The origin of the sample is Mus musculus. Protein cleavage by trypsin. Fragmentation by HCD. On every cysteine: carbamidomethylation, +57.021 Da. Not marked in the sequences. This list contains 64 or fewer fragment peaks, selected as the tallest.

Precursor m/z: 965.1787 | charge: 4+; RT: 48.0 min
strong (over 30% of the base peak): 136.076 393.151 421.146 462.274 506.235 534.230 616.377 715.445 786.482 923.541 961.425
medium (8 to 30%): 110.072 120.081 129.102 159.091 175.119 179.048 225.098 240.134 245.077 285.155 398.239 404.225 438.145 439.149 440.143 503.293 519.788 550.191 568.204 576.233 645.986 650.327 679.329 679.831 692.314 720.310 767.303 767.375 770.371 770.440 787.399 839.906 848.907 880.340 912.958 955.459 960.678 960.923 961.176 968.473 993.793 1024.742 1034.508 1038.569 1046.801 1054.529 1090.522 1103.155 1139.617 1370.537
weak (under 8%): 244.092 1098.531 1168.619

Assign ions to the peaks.
175.12 (y1 +R), 404.23 (y3 +QT), 503.29 (y4 +V), 616.38 (y5 +L), 715.45 (y6 +V), 786.48 (y7 +A), 923.54 (y8 +H), 462.27 (y8(2+)), 1038.57 (y9 +D), 519.79 (y9(2+)), 1139.62 (y10 +T), 650.33 (y11(2+) +C), 767.38 (y13(2+) +SF), 848.91 (y14(2+) +Y), 912.96 (y15(2+) +K), 1098.53 (y18(2+) +QDQ), 1046.80 (y26(3+)), 421.15 (b4), 534.23 (b5 +L), 720.31 (b6 +W), 880.34 (b7 +C), 1370.54 (b12), 767.30 (b13(2+) +Y), 1024.74 (b25(3+)), 839.91 (y14-18(2+)), 968.47 (y16-17(2+)), 576.23 (b10-18(2+)), 393.15 (a4), 506.24 (a5), 692.31 (a6), 960.68 (precursor-18(4+)), 960.92 (precursor-17(4+)), 244.09 (QD internal), 110.07 (H immonium), 120.08 (F immonium), 136.08 (Y immonium), 159.09 (W immonium), 961.18 (precursor-17(4+)+i), 961.43 (precursor-17(4+)+2i)

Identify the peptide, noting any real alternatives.
[Gln->pyro-Glu]-QDGHLWCSTTSNYEQDQKYSFCTDHAVLVQTR
Confidence: almost certain, 99%

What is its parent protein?
Fibronectin (Fn1, P11276), residues 380 to 411.